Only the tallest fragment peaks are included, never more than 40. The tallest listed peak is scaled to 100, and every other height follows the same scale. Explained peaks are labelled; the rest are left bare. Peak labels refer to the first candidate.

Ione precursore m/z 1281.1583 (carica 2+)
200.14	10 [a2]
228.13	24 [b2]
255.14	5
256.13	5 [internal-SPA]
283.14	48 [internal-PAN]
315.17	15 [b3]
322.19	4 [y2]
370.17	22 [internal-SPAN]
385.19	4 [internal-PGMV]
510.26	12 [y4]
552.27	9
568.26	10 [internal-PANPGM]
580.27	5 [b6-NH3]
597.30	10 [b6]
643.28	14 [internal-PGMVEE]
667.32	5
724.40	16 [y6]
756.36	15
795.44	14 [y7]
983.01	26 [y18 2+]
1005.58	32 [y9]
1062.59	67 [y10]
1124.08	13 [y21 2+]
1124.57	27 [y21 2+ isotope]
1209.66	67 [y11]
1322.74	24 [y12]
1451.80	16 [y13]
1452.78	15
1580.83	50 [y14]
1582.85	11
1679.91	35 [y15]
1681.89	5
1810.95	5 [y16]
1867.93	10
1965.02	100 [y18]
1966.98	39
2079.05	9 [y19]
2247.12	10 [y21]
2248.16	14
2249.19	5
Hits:
#1 NISPANPGMVEEIFGPIATLSTFR (prob. 99%)
Modified residues: none | Monoisotopic mass: 2560.2996 Da | Precursor error: +1.0 ppm | Share of listed intensity explained: 84% | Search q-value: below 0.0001 | Measured neutral mass: 2560.302 Da | Order taken from the database: N1-I2, P4-A5, P7-G8, P16-I17, T19-L20, S21-T22, F23-R24

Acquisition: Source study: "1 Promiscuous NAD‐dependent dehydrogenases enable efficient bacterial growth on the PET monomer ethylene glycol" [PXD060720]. Sample organism: Paracoccus denitrificans SD1. Conditions of this sample: material: cells. Protease used: trypsin. Spectra were recorded on Orbitrap Exploris 480 using HCD fragmentation.